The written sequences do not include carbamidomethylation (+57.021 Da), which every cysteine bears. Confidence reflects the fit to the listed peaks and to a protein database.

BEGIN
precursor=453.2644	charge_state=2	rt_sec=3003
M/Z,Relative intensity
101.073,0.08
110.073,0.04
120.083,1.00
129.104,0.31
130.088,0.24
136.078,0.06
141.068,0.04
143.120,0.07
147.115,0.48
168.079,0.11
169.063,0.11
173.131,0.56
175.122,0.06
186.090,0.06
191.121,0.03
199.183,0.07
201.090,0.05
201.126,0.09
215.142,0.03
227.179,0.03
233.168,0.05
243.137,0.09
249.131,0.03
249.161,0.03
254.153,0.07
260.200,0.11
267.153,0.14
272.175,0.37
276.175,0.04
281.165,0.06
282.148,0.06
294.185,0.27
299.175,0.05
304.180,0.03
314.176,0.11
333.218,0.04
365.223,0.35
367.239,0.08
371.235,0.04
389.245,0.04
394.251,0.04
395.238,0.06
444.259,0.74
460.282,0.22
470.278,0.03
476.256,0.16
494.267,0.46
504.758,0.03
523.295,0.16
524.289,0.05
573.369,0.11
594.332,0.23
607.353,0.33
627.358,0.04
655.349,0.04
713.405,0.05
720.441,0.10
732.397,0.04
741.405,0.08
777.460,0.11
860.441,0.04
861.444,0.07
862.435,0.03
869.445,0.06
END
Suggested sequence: QGLLEAFK (almost certain)
Formula: C42H68N10O12
Calculated mass: 904.5018 Da
Cleavages seen: 7 of 7
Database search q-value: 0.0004
Labelled peaks:
  147.115 y1
  294.185 y2
  365.223 y3
  494.267 y4
  607.353 y5
  304.180 y5 2+
  720.441 y6
  777.460 y7
  186.090 b2
  299.175 b3
  129.104 y1-H2O
  130.088 y1-NH3
  276.175 y2-H2O
  476.256 y4-H2O
  168.079 b2-H2O
  169.063 b2-NH3
  281.165 b3-H2O
  282.148 b3-NH3
  394.251 b4-H2O
  395.238 b4-NH3
  523.295 b5-H2O
  594.332 b6-H2O
  741.405 b7-H2O
  101.073 a1
  444.259 prec-H2O 2+
  199.183 int(LL-CO)
  201.090 int(EA)
  215.142 int(LE-CO)
  227.179 int(LL)
  243.137 int(LE)
  314.176 int(LEA)
  120.083 immonium F

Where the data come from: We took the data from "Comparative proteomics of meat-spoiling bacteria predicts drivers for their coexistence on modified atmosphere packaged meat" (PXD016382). Recorded for this sample: material: bacterial cells; medium: meat simulation medium; time: exponential growth phase. The peptides come from proteins digested with trypsin. MS/MS on Q Exactive HF-X, fragmentation by HCD.